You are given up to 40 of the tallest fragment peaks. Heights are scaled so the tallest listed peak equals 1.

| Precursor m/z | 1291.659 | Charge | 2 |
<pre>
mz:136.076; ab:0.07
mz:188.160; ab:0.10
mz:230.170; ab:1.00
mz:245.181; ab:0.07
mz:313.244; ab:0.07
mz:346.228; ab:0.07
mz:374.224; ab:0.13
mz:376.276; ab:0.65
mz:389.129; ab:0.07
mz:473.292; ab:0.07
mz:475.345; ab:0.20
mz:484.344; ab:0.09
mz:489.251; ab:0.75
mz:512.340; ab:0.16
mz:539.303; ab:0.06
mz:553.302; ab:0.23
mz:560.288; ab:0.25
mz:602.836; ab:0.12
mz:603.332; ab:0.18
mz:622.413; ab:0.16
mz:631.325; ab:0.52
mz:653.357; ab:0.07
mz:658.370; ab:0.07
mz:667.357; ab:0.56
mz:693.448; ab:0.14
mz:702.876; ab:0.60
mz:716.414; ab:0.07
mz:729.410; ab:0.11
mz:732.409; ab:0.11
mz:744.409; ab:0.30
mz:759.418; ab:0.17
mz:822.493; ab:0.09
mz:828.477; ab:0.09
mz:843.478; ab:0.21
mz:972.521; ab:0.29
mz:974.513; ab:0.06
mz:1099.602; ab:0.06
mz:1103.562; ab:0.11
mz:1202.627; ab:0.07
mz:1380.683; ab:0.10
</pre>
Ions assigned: 1380.683 y10, 374.224 b2, 489.251 b3, 560.288 b4, 631.325 b5, 744.409 b6, 843.478 b7, 972.521 b8, 1103.562 b9, 1202.627 b10, 346.228 a2, 603.332 a5, 716.414 a6, 389.129 internal-PMC[Carbamidomethyl], 512.340 internal-PGK[TMT6plex], 230.170 cleaved tag
Best candidate: [TMT6plex]-SGDAAIVEMVPGK[TMT6plex]PMC[Carbamidomethyl]VESF [90%]
Modifications: a TMT 6/10/11-plex tag on the N-terminus, a TMT 6/10/11-plex tag on K13 and carbamidomethylation on C16 | Chemical formula: C107[13C]8H186N24[15N]2O34S3 | Monoisotopic mass: 2581.2996 Da | Protein: Elongation factor 1-alpha 2 (Eef1a2, P62631) | Position in protein: 396-415 | Species: Mus musculus | Measured neutral mass: 2581.303 Da | Peptide ends: one end was not made by the enzyme

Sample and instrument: The sample was sourced from Mus musculus. Sample details: strain: C57BL/6 background; material: tibialis anterior muscle; health: mixed: healthy and Duchenne muscular dystrophy models; time: 16 weeks of age; multiplexed genotypes: wild type, mdx, mdx52 (3 mice each); fraction: IEF fraction 23. The proteins were cleaved with trypsin. Spectra from Q Exactive, fragmentation method HCD.